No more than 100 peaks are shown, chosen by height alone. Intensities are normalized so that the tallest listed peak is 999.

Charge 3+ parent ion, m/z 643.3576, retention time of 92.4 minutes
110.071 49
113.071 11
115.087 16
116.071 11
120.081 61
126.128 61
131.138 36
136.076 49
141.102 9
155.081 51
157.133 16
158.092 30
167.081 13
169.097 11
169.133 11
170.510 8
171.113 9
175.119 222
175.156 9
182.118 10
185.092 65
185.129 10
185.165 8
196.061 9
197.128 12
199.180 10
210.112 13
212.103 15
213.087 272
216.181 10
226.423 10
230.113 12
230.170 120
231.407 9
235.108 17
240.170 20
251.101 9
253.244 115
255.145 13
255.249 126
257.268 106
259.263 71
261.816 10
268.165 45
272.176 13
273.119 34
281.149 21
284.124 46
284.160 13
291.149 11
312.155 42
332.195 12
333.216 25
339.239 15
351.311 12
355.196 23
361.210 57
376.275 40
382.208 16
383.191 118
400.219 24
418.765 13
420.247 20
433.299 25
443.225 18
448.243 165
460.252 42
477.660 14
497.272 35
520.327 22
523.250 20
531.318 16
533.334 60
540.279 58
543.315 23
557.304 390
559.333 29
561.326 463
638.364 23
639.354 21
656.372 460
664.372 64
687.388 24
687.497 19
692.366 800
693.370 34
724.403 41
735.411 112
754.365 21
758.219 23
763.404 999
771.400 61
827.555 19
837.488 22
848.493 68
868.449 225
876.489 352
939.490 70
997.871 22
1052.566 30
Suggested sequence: [TMT6plex]-MSLMALIAPDVPGLDR
How sure: 0.99
PTMs: a TMT 6/10/11-plex tag on the N-terminus
Calculated monoisotopic mass: 1927.0474 Da
Precursor mass error: +1.9 ppm
Intensity explained: 81%
Protein: 5'-deoxynucleotidase (KIW84_040323, A0A9D4X774)
Precursor neutral mass: 1927.051 Da
Peak assignments: 126.13 = reporter, 131.14 = reporter, 141.10 = AP-CO internal, 155.08 = PG internal, 157.13 = AL-CO internal, 158.09 = y1-NH3, 169.10 = AP internal, 169.13 = VP-CO internal, 171.11 = GL internal, 175.12 = y1, 185.09 = PD-CO internal, 185.13 = AL internal, 197.13 = VP internal, 213.09 = PD internal, 230.17 = tag ion, 268.17 = PGL internal, 273.12 = y2-NH3, 284.12 = APD internal, 312.16 = PDV internal, 333.22 = a1, 361.21 = b1, 383.19 = APDV internal, 420.25 = a2, 443.23 = y4-NH3, 448.24 = b2, 460.25 = y4, 533.33 = a3, 540.28 = y5-NH3, 543.32 = b3-H2O, 557.30 = y5, 561.33 = b3, 638.36 = y6-H2O, 656.37 = y6, 664.37 = a4, 692.37 = b4, 693.37 = b4 iso1, 735.41 = a5, 754.37 = y7-NH3, 763.40 = b5, 771.40 = y7, 848.49 = a6, 868.45 = y8, 876.49 = b6, 939.49 = y9, 1052.57 = y10

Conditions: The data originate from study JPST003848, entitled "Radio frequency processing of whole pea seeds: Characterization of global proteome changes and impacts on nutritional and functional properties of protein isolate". The sample analysed here came from Lathyrus oleraceus subsp. oleraceus. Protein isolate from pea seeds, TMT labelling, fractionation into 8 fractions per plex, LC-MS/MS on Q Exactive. Experimental condition: material: seed protein isolate. Digested with trypsin. Instrument = Q Exactive.